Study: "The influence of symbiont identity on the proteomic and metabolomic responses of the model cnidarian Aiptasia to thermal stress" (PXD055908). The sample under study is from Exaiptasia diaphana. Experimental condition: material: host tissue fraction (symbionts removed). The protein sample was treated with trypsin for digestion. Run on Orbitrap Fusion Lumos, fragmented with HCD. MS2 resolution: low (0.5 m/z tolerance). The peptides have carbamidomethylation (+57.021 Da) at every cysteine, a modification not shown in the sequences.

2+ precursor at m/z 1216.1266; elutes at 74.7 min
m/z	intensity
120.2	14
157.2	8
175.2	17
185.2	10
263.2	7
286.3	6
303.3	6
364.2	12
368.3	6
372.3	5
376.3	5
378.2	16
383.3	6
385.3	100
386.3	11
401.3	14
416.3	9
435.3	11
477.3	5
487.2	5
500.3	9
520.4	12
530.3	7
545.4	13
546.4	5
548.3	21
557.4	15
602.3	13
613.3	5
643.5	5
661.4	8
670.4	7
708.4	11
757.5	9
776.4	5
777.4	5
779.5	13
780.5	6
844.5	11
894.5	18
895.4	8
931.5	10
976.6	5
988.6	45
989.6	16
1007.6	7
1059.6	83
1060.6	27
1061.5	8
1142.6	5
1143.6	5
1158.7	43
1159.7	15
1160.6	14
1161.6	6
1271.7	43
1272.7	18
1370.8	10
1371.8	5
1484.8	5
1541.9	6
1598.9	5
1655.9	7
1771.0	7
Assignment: AITDFIDGGGNVLVAGSSSIGDPLR, firm
Modified residues: none
Chemical formula: C105H171N29O37
Theoretical neutral mass: 2430.2391 Da
Precursor mass error: -0.2 ppm
Bonds covered: 22 of 24
Source protein: Dolichyl-diphosphooligosaccharide--protein glycosyltransferase 48 kDa subunit (A0A913X7Z8)
Species: Exaiptasia diaphana
Order not fixed by the main ion series: A1-I2, P23-L24
Peak identities: {"120.2": "immonium F", "157.2": "a2 or y1-H2O", "175.2": "y1", "185.2": "b2", "286.3": "b3", "368.3": "y3-NH3", "383.3": "b4-H2O", "385.3": "y3", "386.3": "y3 isotope", "401.3": "b4", "500.3": "y4", "520.4": "a5", "530.3": "b5-H2O", "548.3": "b5", "557.4": "y5", "643.5": "b6-H2O", "661.4": "b6", "670.4": "y6", "757.5": "y7", "776.4": "b7", "844.5": "y8", "931.5": "y9", "988.6": "y10", "989.6": "y10 isotope", "1059.6": "y11", "1060.6": "y11 isotope", "1061.5": "b11", "1142.6": "b12-H2O", "1143.6": "b12-NH3", "1158.7": "y12", "1159.7": "y12 isotope", "1271.7": "y13", "1272.7": "y13 isotope", "1370.8": "y14", "1371.8": "y14 isotope", "1484.8": "y15", "1541.9": "y16", "1598.9": "y17", "1655.9": "y18", "1771.0": "y19"}